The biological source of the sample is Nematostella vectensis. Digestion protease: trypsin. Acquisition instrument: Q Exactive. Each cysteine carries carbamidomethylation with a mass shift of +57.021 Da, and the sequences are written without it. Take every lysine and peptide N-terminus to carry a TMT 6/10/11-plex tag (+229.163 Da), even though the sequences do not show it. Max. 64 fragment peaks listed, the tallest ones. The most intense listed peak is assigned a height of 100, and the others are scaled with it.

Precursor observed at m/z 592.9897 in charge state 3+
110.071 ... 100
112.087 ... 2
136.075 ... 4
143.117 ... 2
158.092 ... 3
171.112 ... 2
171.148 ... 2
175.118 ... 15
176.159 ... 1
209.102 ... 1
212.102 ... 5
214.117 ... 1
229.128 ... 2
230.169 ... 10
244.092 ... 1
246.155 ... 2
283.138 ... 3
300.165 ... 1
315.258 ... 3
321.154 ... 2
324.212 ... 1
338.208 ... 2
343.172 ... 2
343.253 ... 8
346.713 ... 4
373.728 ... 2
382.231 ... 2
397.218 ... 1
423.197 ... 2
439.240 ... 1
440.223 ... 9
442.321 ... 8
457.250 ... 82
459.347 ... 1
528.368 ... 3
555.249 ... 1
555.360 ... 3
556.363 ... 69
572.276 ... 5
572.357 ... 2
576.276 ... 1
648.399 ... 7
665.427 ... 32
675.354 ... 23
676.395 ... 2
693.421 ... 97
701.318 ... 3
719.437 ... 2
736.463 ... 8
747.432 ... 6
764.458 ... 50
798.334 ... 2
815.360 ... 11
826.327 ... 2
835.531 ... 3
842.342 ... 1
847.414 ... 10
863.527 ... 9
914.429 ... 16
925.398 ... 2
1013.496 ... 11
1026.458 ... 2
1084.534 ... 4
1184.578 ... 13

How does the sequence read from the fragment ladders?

The uncharged mass of the precursor at m/z 592.9897 (3+) is 1775.947 Da.

The y ladder begins at 19.018 (water plus a proton) and is read from the C-terminus:
y1 175.118: +156.100 = R
y2 246.155: +71.037 = A
y4 457.250: +211.095 = perhaps N + P (order unknown)
y5 572.276: +115.026 = D
y6 701.318: +129.042 = E
y7 815.360: +114.042 = N
y8 914.429: +99.069 = V
y9 1013.496: +99.067 = V
y10 1084.534: +71.038 = A
From the last y ion to the whole peptide (MH+): 692.42 = a gap (residues unknown)

b ions, from the N-terminus, starting at a proton (1.007):
b1 343.253: +342.246 = L/I with the terminal +229.16
b2 442.321: +99.068 = V
b3 556.363: +114.042 = N
b4 693.421: +137.058 = H
b5 764.458: +71.037 = A
b6 863.527: +99.069 = V

So far the sequence reads LVNHAVVNED[gap 211.095]AR, with masses in place of the unread parts. L is written for L/I.

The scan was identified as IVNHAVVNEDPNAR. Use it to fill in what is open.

PN weighs 211.096, for the gap of 211.095.
The peptide's calculated mass is 1775.948 Da.

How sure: 0.99
Assignments: 110.07 (imm(H)), 693.42 (b4), 457.25 (y4), 556.36 (b3), 764.46 (b5), 665.43 (a4), 914.43 (y8), 175.12 (y1), 1013.50 (y9), 815.36 (y7), 230.17 (whole tag), 863.53 (b6), 440.22 (y4-NH3), 736.46 (a5), 343.25 (b1), 442.32 (b2), 747.43 (b5-NH3), 212.10 (int(PN)), 572.28 (y5), 1084.53 (y10), 315.26 (a1), 528.37 (a3), 283.14 (int(PNA)), 158.09 (y1-NH3), 701.32 (y6), 835.53 (a6), 143.12 (int(AV-CO)), 246.16 (y2), 343.17 (y3-NH3), 171.11 (int(AV)), 112.09 (imm(R-NH3)), 798.33 (y7-NH3), 338.21 (b4-H2O²⁺), 229.13 (y4²⁺), 373.73 (b5-H2O²⁺), 676.40 (b4-NH3), 555.25 (y5-NH3), 209.10 (int(HA)), 244.09 (int(NE)), 214.12 (int(VN)), 439.24 (y4-H2O)